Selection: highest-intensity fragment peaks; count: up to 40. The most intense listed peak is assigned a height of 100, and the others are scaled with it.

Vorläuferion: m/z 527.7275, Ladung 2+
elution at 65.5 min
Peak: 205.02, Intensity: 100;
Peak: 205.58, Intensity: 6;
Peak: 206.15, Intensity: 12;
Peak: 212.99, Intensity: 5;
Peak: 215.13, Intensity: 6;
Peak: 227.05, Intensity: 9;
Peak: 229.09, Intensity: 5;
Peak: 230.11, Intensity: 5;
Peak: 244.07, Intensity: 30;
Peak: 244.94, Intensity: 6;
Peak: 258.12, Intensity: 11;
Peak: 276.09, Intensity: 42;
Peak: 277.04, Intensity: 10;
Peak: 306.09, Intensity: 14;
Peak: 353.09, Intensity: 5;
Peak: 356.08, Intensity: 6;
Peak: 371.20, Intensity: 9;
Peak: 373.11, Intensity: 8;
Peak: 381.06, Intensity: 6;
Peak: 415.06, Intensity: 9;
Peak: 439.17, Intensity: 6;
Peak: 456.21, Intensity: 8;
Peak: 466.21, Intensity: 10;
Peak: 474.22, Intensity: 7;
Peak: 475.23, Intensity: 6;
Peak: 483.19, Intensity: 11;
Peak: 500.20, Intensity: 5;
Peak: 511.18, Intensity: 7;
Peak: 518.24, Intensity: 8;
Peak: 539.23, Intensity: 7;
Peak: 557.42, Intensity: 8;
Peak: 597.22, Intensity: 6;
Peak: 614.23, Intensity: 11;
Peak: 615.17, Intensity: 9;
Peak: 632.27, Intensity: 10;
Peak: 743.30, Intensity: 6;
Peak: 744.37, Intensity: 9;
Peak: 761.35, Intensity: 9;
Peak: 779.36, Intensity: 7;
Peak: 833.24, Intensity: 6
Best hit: DQETTGFAW (99%)
Modified residues: none | Chemical formula: C47H63N11O17 | Monoisotopic mass: 1053.4403 Da | Precursor mass error: +0.1 ppm | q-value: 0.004 | Protein: Photosystem II CP43 reaction center protein (psbC, P56778) | Position in protein: 27-35 | Protein's organism: Arabidopsis thaliana | Precursor neutral mass: 1053.440 Da | Peptide ends: one end was not made by the enzyme
Peak assignments:
Peak: 205.02, Intensity: 100 = y1+;
Peak: 205.58, Intensity: 6 = unassigned;
Peak: 206.15, Intensity: 12 = unassigned;
Peak: 212.99, Intensity: 5 = unassigned;
Peak: 215.13, Intensity: 6 = unassigned;
Peak: 227.05, Intensity: 9 = b2-NH3+;
Peak: 229.09, Intensity: 5 = unassigned;
Peak: 230.11, Intensity: 5 = unassigned;
Peak: 244.07, Intensity: 30 = b2+;
Peak: 244.94, Intensity: 6 = unassigned;
Peak: 258.12, Intensity: 11 = y2-H2O+;
Peak: 276.09, Intensity: 42 = y2+;
Peak: 277.04, Intensity: 10 = unassigned;
Peak: 306.09, Intensity: 14 = unassigned;
Peak: 353.09, Intensity: 5 = unassigned;
Peak: 356.08, Intensity: 6 = b3-NH3+;
Peak: 371.20, Intensity: 9 = unassigned;
Peak: 373.11, Intensity: 8 = b3+;
Peak: 381.06, Intensity: 6 = unassigned;
Peak: 415.06, Intensity: 9 = unassigned;
Peak: 439.17, Intensity: 6 = unassigned;
Peak: 456.21, Intensity: 8 = b4-H2O+;
Peak: 466.21, Intensity: 10 = unassigned;
Peak: 474.22, Intensity: 7 = b4+;
Peak: 475.23, Intensity: 6 = unassigned;
Peak: 483.19, Intensity: 11 = unassigned;
Peak: 500.20, Intensity: 5 = unassigned;
Peak: 511.18, Intensity: 7 = unassigned;
Peak: 518.24, Intensity: 8 = unassigned;
Peak: 539.23, Intensity: 7 = unassigned;
Peak: 557.42, Intensity: 8 = unassigned;
Peak: 597.22, Intensity: 6 = unassigned;
Peak: 614.23, Intensity: 11 = b6-H2O+;
Peak: 615.17, Intensity: 9 = unassigned;
Peak: 632.27, Intensity: 10 = b6+;
Peak: 743.30, Intensity: 6 = unassigned;
Peak: 744.37, Intensity: 9 = unassigned;
Peak: 761.35, Intensity: 9 = b7-H2O+;
Peak: 779.36, Intensity: 7 = b7+;
Peak: 833.24, Intensity: 6 = b8-NH3+

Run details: Organism of origin: Arabidopsis thaliana. Conditions of this sample: genotype: DCS5 overexpression (YFP tag); treatment: immunoprecipitation bait DCS5 (YFP tag). The protein sample was treated with trypsin for digestion. The peptide ions were fragmented by HCD; the mass spectrometer was Orbitrap Fusion. The fragment scans are low resolution (about ±0.5 m/z).